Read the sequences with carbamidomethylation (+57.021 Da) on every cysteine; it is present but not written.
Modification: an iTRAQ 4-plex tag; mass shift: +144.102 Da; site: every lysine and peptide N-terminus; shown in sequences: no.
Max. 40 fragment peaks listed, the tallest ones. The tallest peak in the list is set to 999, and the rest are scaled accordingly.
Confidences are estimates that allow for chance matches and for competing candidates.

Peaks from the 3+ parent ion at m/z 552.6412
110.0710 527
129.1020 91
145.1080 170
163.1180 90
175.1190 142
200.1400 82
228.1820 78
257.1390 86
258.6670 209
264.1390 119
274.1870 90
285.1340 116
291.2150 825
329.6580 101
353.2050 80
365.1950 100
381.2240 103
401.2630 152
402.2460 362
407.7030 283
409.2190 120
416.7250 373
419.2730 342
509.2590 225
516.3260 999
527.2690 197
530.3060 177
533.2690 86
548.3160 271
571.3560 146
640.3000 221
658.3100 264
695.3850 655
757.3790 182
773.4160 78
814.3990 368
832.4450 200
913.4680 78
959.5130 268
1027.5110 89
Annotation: y1 +K at 291.2150; y2 +Q at 419.2730; y3 +P at 516.3260; y3++ at 258.6670; b2 +AH at 353.2050; b4 +SS at 527.2690; b4++ at 264.1390; b5 +M at 658.3100; b5++ at 329.6580; b6 +V at 757.3790; b7 +G at 814.3990; b7++ at 407.7030; b8 +V at 913.4680; b9 +N at 1027.5110; y1-NH3 at 274.1870; y2-H2O at 401.2630; y2-NH3 at 402.2460; b4-H2O at 509.2590; b5-H2O at 640.3000; imm(H) at 110.0710; tag ion at 145.1080
Candidate peptides:
1. AHSSMVGVNLPQK (very strong)
Mods: only the fixed ones
Bonds covered: 10 of 12
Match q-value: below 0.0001
Protein: Phosphoglycerate kinase 1 (Pgk1, P09411)
Position in protein: 172-184
Neutral mass: 1654.902 Da

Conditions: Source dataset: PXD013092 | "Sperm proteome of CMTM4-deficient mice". The sample under study is from Mus musculus. Sample conditions: material: sperm; itraq mix: Cmtm4 knockout and wild type. Digestion protease: trypsin. Note that the instrument was Q Exactive.